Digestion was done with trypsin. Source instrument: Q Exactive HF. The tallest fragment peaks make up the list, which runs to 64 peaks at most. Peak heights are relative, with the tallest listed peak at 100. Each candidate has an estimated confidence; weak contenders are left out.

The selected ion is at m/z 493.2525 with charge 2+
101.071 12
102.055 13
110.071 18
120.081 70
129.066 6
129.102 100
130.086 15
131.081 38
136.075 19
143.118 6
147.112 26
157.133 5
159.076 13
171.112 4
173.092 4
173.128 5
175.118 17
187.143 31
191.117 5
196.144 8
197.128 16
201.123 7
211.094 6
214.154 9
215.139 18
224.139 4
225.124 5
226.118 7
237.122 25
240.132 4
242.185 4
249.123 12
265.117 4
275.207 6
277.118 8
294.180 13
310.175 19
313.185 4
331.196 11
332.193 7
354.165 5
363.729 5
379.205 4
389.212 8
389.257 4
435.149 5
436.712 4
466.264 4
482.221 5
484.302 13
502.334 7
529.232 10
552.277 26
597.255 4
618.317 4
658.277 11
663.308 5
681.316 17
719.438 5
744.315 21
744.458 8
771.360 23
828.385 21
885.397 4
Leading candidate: IKFDGDYK
P(correct): 99%
Runners-up: nothing close
Mods: none
Formula: C46H68N10O14
Theoretical neutral mass: 984.4916 Da
Error: -1.2 ppm
Matched intensity: 36%
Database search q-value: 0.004
Residues the ladder does not order: G5-D6
Fragment ions: 147.112 [y1], 310.175 [y2], 482.221 [y4], 597.255 [y5], 744.315 [y6], 436.712 [y7^2], 242.185 [b2], 389.257 [b3], 129.102 [y1-18], 130.086 [y1-17], 435.149 [int(FDGD)], 120.081 [Imm-F], 136.075 [Imm-Y]
Looks chimeric with: SAFEYGGQK (2+, m/z 493.73): 159.076 [b2], 332.193 [y3], 389.212 [y4], 552.277 [y5], 681.316 [y6], 828.385 [y7]